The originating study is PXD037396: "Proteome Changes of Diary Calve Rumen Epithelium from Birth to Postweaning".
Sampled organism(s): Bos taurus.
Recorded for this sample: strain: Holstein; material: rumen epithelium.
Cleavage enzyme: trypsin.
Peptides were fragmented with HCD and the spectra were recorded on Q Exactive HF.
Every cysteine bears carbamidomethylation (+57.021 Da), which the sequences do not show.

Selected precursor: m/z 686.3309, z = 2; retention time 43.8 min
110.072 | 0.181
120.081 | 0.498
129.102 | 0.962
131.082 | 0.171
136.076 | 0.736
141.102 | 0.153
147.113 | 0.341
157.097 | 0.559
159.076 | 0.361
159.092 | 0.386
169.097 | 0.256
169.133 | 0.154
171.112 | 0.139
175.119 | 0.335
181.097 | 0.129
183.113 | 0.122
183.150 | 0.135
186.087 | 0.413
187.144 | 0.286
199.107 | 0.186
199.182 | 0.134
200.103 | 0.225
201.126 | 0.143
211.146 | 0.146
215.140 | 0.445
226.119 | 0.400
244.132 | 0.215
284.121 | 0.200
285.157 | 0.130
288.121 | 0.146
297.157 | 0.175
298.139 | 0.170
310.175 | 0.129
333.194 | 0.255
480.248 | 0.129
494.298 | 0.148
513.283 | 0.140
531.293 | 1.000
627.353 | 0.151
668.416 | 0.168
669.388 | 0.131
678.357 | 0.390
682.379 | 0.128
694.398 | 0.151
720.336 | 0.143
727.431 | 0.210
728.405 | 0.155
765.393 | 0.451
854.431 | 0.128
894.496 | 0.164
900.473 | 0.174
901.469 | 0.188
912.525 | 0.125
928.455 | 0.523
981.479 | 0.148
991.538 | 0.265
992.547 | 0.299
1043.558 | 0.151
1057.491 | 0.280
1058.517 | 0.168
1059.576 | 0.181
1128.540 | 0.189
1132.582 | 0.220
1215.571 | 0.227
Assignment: GVSAEYSFPTWK [0.99]
Intensity explained: 54%
Protein match: Sorting and assembly machinery component 50 homolog (SAMM50, Q2HJ55)
Residues: 210-221
Organism: Bos taurus
Order not fixed by the main ion series: G1-V2, P9-T10
Annotated peaks:
147.113	y1
333.194	y2
531.293	y4
678.357	y5
765.393	y6
928.455	y7
1057.491	y8
1128.540	y9
1215.571	y10
157.097	b2
244.132	b3
513.283	y4-H2O
226.119	b3-H2O
297.157	b4-H2O
129.102	a2
131.082	internal SA-CO
159.076	internal SA
171.112	internal PT-CO
181.097	internal PT-H2O
199.107	internal PT
288.121	internal SAE
120.081	immonium F
136.076	immonium Y
159.092	immonium W